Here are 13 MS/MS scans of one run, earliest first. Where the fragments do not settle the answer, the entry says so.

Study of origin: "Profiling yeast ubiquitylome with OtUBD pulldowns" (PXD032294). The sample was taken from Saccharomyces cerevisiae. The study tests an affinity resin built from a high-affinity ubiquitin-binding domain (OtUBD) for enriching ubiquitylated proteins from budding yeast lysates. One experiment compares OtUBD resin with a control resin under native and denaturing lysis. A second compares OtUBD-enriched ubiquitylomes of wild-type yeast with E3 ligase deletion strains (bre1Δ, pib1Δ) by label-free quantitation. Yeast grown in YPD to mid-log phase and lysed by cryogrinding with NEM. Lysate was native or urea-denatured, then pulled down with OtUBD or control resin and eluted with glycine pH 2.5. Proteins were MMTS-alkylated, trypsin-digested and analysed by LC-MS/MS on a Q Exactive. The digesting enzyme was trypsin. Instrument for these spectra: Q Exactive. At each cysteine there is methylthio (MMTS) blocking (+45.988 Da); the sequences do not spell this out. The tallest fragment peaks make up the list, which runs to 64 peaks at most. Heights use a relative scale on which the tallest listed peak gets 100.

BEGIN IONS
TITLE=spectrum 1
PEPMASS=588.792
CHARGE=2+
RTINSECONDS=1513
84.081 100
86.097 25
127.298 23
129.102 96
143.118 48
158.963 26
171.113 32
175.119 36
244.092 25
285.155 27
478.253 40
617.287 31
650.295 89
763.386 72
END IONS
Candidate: VANELGDHGHK (high, 99%)
Peak assignments:
- y4, 478.25
- y6, 650.30
- y7, 763.39
- b2, 171.11
- b3, 285.16
- y1-H2O, 129.10
- a2, 143.12
- internal NE, 244.09
- imm(K-NH3), 84.08
- imm(L/I), 86.10

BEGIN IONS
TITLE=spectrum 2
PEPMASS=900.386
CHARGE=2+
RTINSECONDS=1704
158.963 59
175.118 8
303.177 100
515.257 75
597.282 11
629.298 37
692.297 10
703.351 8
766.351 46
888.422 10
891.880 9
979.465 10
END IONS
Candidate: ETNNNTM(ox)NVHNPDQR (fairly high, 90%)
Peak assignments:
- y1, 175.12
- y2, 303.18
- y4, 515.26
- y5, 629.30
- y6, 766.35
- y8, 979.47
- parent-NH3 2+, 891.88

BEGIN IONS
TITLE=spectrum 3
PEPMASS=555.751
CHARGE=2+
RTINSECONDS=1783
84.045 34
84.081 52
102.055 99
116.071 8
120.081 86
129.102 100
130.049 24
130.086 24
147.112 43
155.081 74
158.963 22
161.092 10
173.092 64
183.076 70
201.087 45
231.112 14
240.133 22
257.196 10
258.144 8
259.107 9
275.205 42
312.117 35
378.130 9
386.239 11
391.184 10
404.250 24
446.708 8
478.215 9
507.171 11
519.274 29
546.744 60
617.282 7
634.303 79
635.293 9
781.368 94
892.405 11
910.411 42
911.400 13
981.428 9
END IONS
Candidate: EAEFDDEKK (high, 99%)
Peak assignments:
- y1, 147.11
- y2, 275.21
- y3, 404.25
- y4, 519.27
- y5, 634.30
- y6, 781.37
- y6 2+, 391.18
- y7, 910.41
- b2, 201.09
- y1-H2O, 129.10
- y1-NH3, 130.09
- y2-H2O, 257.20
- y3-H2O, 386.24
- y5-NH3, 617.28
- y7-H2O, 892.41
- y7-H2O 2+, 446.71
- b2-H2O, 183.08
- b3-H2O, 312.12
- a1, 102.06
- a2, 173.09
- parent-H2O 2+, 546.74
- internal EK-H2O, 240.13
- internal EK, 258.14
- internal FDD, 378.13
- internal EFDD, 507.17
- imm(E-H2O), 84.05
- imm(K-NH3), 84.08
- imm(F), 120.08

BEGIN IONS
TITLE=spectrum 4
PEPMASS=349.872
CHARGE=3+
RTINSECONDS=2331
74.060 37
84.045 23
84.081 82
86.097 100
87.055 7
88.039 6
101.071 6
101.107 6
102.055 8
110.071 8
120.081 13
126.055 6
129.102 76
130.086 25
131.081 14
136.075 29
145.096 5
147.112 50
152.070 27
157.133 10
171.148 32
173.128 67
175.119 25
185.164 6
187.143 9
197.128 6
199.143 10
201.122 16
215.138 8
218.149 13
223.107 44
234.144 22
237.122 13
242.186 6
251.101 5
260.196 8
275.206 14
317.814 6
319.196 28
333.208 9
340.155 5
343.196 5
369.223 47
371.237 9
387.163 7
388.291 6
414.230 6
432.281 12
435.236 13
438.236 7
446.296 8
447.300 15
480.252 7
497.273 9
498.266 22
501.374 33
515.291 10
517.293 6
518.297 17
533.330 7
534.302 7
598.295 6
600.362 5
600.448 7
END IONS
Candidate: KVDATTITAK (high, 99%)
Peak assignments:
- y1, 147.11
- y1 2+, 74.06
- y2, 218.15
- y3, 319.20
- y4, 432.28
- y5, 533.33
- b3, 343.20
- b4, 414.23
- y1-H2O, 129.10
- y1-NH3, 130.09
- y2-NH3, 201.12
- b5-H2O, 497.27
- a1, 101.11
- imm(K-NH3), 84.08
- imm(L/I), 86.10
- imm(D), 88.04

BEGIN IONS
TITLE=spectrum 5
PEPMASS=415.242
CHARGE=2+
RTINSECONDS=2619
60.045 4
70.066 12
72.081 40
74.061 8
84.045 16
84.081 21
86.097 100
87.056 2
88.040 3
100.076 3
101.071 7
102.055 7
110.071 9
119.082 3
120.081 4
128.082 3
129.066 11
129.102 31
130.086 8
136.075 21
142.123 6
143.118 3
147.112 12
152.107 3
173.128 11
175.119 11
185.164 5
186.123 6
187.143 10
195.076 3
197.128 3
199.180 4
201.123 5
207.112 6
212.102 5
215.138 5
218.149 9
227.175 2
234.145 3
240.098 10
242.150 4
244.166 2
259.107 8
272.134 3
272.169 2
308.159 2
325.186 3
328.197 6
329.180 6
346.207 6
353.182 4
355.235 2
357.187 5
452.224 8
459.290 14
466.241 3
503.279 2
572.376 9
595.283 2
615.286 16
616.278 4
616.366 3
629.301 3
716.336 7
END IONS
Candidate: EQILQAK (low, 50%); alternatively EQLLQAK (low, 50%)
The I/L forms fit the peaks equally well.
Peak assignments under the best match:
- y1, 147.11
- y2, 218.15
- y3, 346.21
- y4, 459.29
- y5, 572.38
- y1-H2O, 129.10
- y1-NH3, 130.09
- y2-NH3, 201.12
- y3-H2O, 328.20
- y3-NH3, 329.18
- b2-H2O, 240.10
- b3-H2O, 353.18
- a1, 102.06
- internal QIL, 355.24
- imm(E-H2O), 84.05
- imm(K-NH3), 84.08
- imm(L/I), 86.10
- imm(Q), 101.07

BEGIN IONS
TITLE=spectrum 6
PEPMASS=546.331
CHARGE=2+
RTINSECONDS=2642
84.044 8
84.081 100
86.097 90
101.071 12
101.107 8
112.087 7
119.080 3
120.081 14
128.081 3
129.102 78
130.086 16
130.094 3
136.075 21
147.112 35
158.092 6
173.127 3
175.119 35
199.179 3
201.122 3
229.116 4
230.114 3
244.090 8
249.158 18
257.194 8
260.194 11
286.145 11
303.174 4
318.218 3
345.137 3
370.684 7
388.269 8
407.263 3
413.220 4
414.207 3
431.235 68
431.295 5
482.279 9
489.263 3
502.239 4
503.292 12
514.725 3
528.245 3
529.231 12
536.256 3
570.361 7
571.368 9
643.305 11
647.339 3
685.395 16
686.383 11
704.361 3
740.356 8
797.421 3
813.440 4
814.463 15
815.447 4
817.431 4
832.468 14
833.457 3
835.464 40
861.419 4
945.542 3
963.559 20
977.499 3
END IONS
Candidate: KKGSGNIFIK (high, 99%)
Peak assignments:
- y1, 147.11
- y2, 260.19
- y3, 407.26
- y8, 835.46
- y9, 963.56
- y9 2+, 482.28
- b2, 257.19
- b7, 685.40
- b8, 832.47
- b9, 945.54
- y1-H2O, 129.10
- y1-NH3, 130.09
- b8-H2O, 814.46
- b8-NH3, 815.45
- a1, 101.11
- imm(K-NH3), 84.08
- imm(L/I), 86.10
- imm(F), 120.08

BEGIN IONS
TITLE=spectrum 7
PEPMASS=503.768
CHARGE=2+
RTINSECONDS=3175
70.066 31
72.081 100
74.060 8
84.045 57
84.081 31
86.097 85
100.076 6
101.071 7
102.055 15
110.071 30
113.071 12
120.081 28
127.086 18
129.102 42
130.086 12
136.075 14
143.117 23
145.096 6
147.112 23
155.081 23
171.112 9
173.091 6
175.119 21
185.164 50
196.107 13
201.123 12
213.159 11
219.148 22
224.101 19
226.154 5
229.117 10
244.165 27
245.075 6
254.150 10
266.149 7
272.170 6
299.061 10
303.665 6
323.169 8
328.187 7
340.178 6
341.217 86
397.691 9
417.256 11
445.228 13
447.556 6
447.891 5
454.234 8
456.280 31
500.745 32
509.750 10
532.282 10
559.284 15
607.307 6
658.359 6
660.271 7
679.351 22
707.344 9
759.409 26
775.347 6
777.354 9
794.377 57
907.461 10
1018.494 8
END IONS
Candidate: VLDFDNKR (high, 99%)
Peak assignments:
- y1, 175.12
- y3, 417.26
- y4, 532.28
- y5, 679.35
- y5 2+, 340.18
- y6, 794.38
- y6 2+, 397.69
- y7, 907.46
- y7 2+, 454.23
- b2, 213.16
- b3, 328.19
- y6-NH3, 777.35
- y7-H2O 2+, 445.23
- a2, 185.16
- imm(V), 72.08
- imm(K-NH3), 84.08
- imm(L/I), 86.10
- imm(F), 120.08

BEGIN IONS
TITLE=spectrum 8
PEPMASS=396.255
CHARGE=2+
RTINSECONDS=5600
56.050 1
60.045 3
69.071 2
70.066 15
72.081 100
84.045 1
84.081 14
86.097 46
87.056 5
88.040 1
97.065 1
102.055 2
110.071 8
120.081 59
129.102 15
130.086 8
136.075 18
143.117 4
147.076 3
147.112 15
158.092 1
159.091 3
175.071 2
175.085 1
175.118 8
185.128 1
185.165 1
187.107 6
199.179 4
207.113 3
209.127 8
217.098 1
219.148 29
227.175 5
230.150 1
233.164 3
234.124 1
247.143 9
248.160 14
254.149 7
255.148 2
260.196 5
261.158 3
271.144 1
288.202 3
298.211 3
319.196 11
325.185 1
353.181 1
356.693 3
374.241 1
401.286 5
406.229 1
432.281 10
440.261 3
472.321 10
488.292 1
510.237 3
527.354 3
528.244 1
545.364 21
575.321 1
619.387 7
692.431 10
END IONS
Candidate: VFLLATK (high, 99%)
Peak assignments:
- y1, 147.11
- y2, 248.16
- y3, 319.20
- y4, 432.28
- y5, 545.36
- y6, 692.43
- b2, 247.14
- y1-H2O, 129.10
- y1-NH3, 130.09
- y2-H2O, 230.15
- y5-H2O, 527.35
- a2, 219.15
- internal LA, 185.13
- internal LL-CO, 199.18
- internal LL, 227.18
- internal FL-CO, 233.16
- internal FL, 261.16
- internal LLA, 298.21
- internal FLL, 374.24
- imm(V), 72.08
- imm(K-NH3), 84.08
- imm(L/I), 86.10
- imm(F), 120.08

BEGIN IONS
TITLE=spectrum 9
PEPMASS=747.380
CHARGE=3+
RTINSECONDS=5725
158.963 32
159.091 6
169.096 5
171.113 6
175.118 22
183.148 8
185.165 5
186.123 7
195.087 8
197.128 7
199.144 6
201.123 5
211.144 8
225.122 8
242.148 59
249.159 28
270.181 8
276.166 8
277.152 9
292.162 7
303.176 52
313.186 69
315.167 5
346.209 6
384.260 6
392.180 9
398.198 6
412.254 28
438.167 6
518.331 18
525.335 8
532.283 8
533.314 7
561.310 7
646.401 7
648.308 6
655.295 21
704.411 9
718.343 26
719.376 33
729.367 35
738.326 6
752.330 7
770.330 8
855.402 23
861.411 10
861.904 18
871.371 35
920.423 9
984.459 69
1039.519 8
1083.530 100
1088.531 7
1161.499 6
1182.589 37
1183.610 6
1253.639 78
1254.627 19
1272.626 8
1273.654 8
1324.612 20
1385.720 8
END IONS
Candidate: YLREDGWPALAIHGDKDQR (high, 99%)
Peak assignments:
- y1, 175.12
- y2, 303.18
- y6, 718.34
- y7, 855.40
- y9, 1039.52
- b2, 277.15
- b7, 920.42
- b9, 1088.53
- b11, 1272.63
- b12, 1385.72
- b11-H2O, 1254.63
- a2, 249.16
- imm(W), 159.09
Another precursor seems to contribute: LQAVVLTDSYETR (2+), giving b2 242.15, y2 276.17, b3 313.19, b4 412.25, y6 770.33, y7 871.37, y8 984.46, y9 1083.53, y10 1182.59, y11 1253.64

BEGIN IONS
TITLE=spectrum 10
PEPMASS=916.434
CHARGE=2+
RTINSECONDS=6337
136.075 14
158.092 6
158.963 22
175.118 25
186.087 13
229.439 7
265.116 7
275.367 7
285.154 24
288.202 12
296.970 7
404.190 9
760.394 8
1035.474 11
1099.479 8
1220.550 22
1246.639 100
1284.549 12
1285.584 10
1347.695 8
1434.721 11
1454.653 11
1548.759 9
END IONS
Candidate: YTIGLGQTNM(ox)SFVNDR (fairly high, 90%)
Peak assignments:
- y1, 175.12
- y3, 404.19
- y9, 1099.48
- y11, 1284.55
- y13, 1454.65
- b2, 265.12
- y1-NH3, 158.09
- y9-CH4SO, 1035.47
- imm(Y), 136.08

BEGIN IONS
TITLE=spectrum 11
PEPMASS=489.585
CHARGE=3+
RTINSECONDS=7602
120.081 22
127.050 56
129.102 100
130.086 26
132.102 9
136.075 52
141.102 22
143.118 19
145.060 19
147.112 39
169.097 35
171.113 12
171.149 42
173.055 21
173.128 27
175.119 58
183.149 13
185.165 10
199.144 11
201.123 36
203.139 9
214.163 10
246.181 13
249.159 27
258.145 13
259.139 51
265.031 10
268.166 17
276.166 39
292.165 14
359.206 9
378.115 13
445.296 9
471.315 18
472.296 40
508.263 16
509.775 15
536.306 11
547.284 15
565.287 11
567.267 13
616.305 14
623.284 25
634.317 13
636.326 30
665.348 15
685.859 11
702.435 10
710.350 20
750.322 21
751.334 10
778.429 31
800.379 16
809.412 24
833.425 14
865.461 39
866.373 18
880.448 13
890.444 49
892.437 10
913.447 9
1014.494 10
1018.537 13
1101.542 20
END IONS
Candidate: GDLYKGPIDCLVK (high, 99%)
Peak assignments:
- y1, 147.11
- y2, 246.18
- y4, 508.26
- y5, 623.28
- y7, 833.43
- y8, 890.44
- y9, 1018.54
- y9 2+, 509.78
- b2, 173.06
- b6, 634.32
- y1-H2O, 129.10
- y1-NH3, 130.09
- b6-H2O, 616.31
- a2, 145.06
- a3, 258.15
- internal GPI, 268.17
- internal IDC, 378.12
- imm(Y), 136.08
Another precursor seems to contribute: LSLEFLEK (2+), giving b2 201.12, y4 536.31, y5 665.35, y6 778.43, y7 865.46

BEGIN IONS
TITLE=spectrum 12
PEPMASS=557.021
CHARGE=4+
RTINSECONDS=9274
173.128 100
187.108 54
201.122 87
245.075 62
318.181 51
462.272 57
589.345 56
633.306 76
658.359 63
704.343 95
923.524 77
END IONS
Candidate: KLECIAEDVEYEVFHVQK (low, 60%)
Peak assignments:
- y5, 658.36
- b5, 633.31
- b6, 704.34

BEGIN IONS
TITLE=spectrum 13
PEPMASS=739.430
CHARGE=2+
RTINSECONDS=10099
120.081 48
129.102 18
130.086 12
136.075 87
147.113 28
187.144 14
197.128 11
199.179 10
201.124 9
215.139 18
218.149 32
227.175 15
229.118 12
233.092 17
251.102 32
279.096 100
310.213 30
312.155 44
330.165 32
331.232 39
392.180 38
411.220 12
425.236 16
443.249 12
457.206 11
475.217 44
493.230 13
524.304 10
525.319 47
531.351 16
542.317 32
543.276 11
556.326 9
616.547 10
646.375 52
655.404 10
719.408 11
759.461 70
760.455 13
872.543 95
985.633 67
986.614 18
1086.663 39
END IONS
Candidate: YDLTLLIDTVLAK (high, 99%)
Peak assignments:
- y1, 147.11
- y2, 218.15
- y3, 331.23
- y5, 531.35
- y6, 646.38
- y7, 759.46
- y8, 872.54
- y9, 985.63
- y10, 1086.66
- b2, 279.10
- b3, 392.18
- b4, 493.23
- y1-H2O, 129.10
- y1-NH3, 130.09
- y2-NH3, 201.12
- b4-H2O, 475.22
- a2, 251.10
- internal LT-CO, 187.14
- internal LT-H2O, 197.13
- internal LL-CO, 199.18
- internal LT, 215.14
- internal LL, 227.18
- internal DL, 229.12
- internal DLT-H2O, 312.16
- internal DLT, 330.17
- internal DLTL, 443.25
- imm(Y), 136.08